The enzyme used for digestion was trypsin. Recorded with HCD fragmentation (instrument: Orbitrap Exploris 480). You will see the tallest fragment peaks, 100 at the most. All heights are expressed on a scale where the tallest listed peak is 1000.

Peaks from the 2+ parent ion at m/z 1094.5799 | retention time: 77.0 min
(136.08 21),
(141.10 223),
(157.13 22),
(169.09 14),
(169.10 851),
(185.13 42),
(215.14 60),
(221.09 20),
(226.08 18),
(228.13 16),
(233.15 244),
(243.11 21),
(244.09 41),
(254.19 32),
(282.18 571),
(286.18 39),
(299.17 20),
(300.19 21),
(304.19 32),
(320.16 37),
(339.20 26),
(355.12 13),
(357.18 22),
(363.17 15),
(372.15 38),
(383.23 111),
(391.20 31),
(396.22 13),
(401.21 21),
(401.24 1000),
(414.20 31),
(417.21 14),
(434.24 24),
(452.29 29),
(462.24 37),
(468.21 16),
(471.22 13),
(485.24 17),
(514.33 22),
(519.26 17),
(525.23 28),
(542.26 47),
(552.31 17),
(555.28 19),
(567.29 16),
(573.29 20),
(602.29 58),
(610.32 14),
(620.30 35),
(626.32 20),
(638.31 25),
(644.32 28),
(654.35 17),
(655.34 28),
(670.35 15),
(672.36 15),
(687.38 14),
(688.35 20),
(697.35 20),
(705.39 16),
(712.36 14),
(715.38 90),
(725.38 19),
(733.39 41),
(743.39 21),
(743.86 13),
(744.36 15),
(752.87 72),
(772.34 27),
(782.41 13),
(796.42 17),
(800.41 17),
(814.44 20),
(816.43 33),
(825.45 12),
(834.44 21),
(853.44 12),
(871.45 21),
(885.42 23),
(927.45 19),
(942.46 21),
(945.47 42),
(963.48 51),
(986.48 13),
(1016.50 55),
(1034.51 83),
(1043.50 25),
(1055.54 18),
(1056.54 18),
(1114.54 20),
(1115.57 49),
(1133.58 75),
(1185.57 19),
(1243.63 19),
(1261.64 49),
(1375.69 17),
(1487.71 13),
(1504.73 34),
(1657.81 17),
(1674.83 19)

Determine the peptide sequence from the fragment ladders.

The precursor m/z of 1094.5799 at charge 2+ translates to a neutral mass of 2187.145 Da.

y series from the C-terminal end, starting value H2O + H+ (19.018):
y2 233.15: +214.13 = possibly L/I + T
y3 304.19: +71.04 = A
y4 401.24: +97.05 = P
y5 514.33: +113.09 = L/I
Subtracting the last y ion from MH+: 1673.82 = an open gap

For the b series, read from the N-terminus and start from a proton (1.007):
b2 221.09: +220.08 = possibly G + Y
b3 320.16: +99.07 = V
b4 391.20: +71.04 = A
b5 462.24: +71.04 = A
b6 519.26: +57.02 = G
b7 620.30: +101.04 = T
b8 733.39: +113.09 = L/I
b9 834.44: +101.05 = T
b10 963.48: +129.04 = E
b11 1034.51: +71.03 = A
b12 1133.58: +99.07 = V
b13 1261.64: +128.06 = Q
b14 1375.69: +114.05 = N
b15 1504.73: +129.04 = E
b17 1674.83: +170.10 = possibly A + V, or G + L/I

What the steps support is [220.08 Da]VAAGTLTEAVQNE[170.10 Da]LPA[214.13 Da]; they leave the rest open. I and L are not distinguished.

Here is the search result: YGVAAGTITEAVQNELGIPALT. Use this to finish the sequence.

YG weighs 220.085, for the gap of 220.08.
LG weighs 170.106, for the gap of 170.10.
LT weighs 214.132, for the gap of 214.13.
Calculated mass 2187.142 Da; observed 2187.145 Da.

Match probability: 0.99
Peak assignments:
136.08 → imm(Y)
141.10 → PA-CO internal
157.13 → AL-CO internal
169.10 → PA internal
185.13 → AL internal
215.14 → y2-H2O
221.09 → b2
226.08 → NE-H2O internal
228.13 → VQ internal
233.15 → y2
243.11 → QN internal
244.09 → NE internal
282.18 → IPA internal
286.18 → y3-H2O
299.17 → AVQ internal
304.19 → y3
320.16 → b3
339.20 → GIPA internal
357.18 → NEL internal
372.15 → QNE internal
383.23 → y4-H2O
391.20 → b4
401.24 → y4
414.20 → NELG internal
434.24 → a5
462.24 → b5
471.22 → VQNE internal
485.24 → QNEL internal
514.33 → y5
519.26 → b6
602.29 → b7-H2O
620.30 → b7
705.39 → a8
715.38 → b8-H2O
733.39 → b8
816.43 → b9-H2O
834.44 → b9
945.47 → b10-H2O
963.48 → b10
1016.50 → b11-H2O
1034.51 → b11
1115.57 → b12-H2O
1133.58 → b12
1243.63 → b13-H2O
1261.64 → b13
1375.69 → b14
1487.71 → b15-NH3
1504.73 → b15
1657.81 → b17-NH3
1674.83 → b17